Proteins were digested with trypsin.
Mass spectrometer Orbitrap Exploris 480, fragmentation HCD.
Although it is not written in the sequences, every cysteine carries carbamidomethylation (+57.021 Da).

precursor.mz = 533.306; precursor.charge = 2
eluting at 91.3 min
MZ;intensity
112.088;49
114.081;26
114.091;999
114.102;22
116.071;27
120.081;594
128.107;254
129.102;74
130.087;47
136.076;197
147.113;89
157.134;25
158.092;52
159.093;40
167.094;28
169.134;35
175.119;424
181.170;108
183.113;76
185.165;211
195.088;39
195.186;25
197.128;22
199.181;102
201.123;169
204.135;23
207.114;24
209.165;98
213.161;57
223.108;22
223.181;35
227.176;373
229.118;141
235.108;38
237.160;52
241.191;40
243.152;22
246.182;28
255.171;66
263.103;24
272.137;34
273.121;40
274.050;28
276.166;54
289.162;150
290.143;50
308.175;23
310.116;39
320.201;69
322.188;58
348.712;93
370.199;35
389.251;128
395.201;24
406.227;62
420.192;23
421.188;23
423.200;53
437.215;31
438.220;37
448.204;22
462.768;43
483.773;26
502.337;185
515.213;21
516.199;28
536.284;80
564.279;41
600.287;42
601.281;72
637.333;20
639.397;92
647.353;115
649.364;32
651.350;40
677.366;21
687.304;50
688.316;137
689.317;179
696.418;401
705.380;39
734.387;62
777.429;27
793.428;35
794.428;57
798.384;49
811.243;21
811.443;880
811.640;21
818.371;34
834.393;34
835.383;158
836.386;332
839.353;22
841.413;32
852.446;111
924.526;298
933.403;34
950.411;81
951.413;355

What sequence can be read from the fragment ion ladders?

Neutral mass 1064.597 Da (precursor m/z 533.306, 2+).

y fragments, read from the C-terminus, starting with one water and one proton (19.018):
y1 175.119: +156.101 = R
y2 276.166: +101.047 = T
y3 389.251: +113.085 = L/I
y4 502.337: +113.086 = L/I
y5 639.397: +137.060 = H
y6 696.418: +57.021 = G
y7 811.443: +115.025 = D
y8 924.526: +113.083 = L/I
Beyond the last y ion, up to the whole peptide (MH+): 141.08 = V with the terminal +42.01

From the N-terminus, the b series, with one proton (1.007) as its origin:
b? 255.171: +254.164 = unidentified residues
b? 370.199: +115.028 = D
b? 564.279: +194.080 = a gap consistent with G + H
b? 677.366: +113.087 = L/I
What remains between the final b ion and the whole peptide (MH+, less water)? 370.23 = unidentified residues

Sequence matched: [Acetyl]-VLDGHLLTR (theoretical mass 1064.598 Da). Caveat: nothing in these steps tells L from I.

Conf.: high
Ion assignments: [(114.09, "a1"), (811.44, "y7"), (175.12, "y1"), (696.42, "y6"), (227.18, "a2"), (924.53, "y8"), (502.34, "y4"), (201.12, "LD-28 internal"), (229.12, "LD internal"), (389.25, "y3"), (348.71, "y6^2"), (639.40, "y5"), (536.28, "a5"), (320.20, "y5^2"), (255.17, "b2"), (406.23, "y7^2"), (276.17, "y2"), (423.20, "LDGH internal"), (158.09, "y1-17"), (237.16, "b2-18"), (112.09, "imm R-17"), (462.77, "y8^2"), (564.28, "b5"), (310.12, "DGH internal"), (195.09, "GH internal"), (793.43, "y7-18"), (370.20, "b3"), (649.36, "a6"), (167.09, "GH-28 internal"), (308.18, "GHL internal"), (677.37, "b6")]